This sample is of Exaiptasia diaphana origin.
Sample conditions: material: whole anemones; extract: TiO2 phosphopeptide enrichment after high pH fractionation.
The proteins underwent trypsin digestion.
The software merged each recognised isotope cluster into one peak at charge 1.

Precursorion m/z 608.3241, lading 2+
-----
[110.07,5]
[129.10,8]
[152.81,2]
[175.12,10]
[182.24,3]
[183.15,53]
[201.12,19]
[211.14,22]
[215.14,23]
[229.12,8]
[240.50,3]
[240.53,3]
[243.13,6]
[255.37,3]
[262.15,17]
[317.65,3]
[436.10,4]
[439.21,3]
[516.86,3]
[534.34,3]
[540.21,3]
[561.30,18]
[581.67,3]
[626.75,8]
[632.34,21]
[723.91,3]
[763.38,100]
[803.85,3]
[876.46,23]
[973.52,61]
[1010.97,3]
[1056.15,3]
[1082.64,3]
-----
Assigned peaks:
m/z 175.12: y_1
m/z 262.15: y_2
m/z 561.30: y_5
m/z 632.34: y_6
m/z 763.38: y_7
m/z 876.46: y_8
m/z 973.52: y_9
m/z 243.13: b_2
m/z 215.14: a_2
m/z 183.15: int(PI-28)
m/z 211.14: int(PI)
Possible peptides: {"IEPIMAGLESR": "confident, 99%"}
Theoretical neutral mass: 1214.6329 Da
Explained intensity: 78%
Source protein: Uncharacterized protein (A0A913WWE5)
Residues: 2338-2348
Neutral mass: 1214.634 Da
Order not shown by the fragments: I1-E2, G7-E9